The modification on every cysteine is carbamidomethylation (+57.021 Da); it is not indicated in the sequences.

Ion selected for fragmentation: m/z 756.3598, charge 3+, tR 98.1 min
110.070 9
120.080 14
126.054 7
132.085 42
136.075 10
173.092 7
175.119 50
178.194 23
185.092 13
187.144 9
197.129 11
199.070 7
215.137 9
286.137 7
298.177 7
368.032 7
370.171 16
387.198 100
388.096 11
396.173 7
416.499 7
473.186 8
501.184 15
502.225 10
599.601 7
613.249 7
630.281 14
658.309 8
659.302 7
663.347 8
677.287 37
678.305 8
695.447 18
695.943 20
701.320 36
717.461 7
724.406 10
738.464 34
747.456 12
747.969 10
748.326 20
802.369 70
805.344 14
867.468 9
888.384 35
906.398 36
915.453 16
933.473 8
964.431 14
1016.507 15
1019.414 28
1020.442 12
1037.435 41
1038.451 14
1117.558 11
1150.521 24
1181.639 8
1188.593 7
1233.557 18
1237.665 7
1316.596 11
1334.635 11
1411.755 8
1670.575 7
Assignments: 110.070 (immonium H) | 173.092 (internal TA) | 175.119 (y1) | 187.144 (internal LT-28) | 197.129 (internal LT-18) | 215.137 (internal LT) | 370.171 (y3-17) | 387.198 (y3) | 502.225 (y4) | 630.281 (y5) | 677.287 (b6) | 701.320 (y6) | 748.326 (b7) | 802.369 (y7) | 805.344 (b8) | 888.384 (b9-18) | 906.398 (b9) | 915.453 (y8) | 1016.507 (y9) | 1019.414 (b10-18) | 1037.435 (b10) | 1117.558 (y10) | 1150.521 (b11) | 1233.557 (b12-18)
Call: (pyro)-QEEGLHAGTMLTTLTAQDPDR (99%)
Modified residues: cyclisation to pyroglutamate on the N-terminus; Chemical formula: C94H151N27O36S; Error: +1.8 ppm; Matched intensity: 58%; Bonds covered: 14 of 20; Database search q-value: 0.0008; From protein: Cadherin-2 (Cdh2, P15116); Species: Mus musculus; Neutral mass: 2266.058 Da

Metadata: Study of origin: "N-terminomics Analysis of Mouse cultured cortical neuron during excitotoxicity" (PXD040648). The sample material stems from Mus musculus. Conditions of this sample: strain: C57BL/6; material: primary cortical neurons (embryonic, 7 days in vitro); medium: neurobasal medium with B27; extract: N-terminal peptide enrichment (TAILS); fraction: fraction 1. The proteins had been digested by trypsin. Acquisition: HCD on LTQ Orbitrap.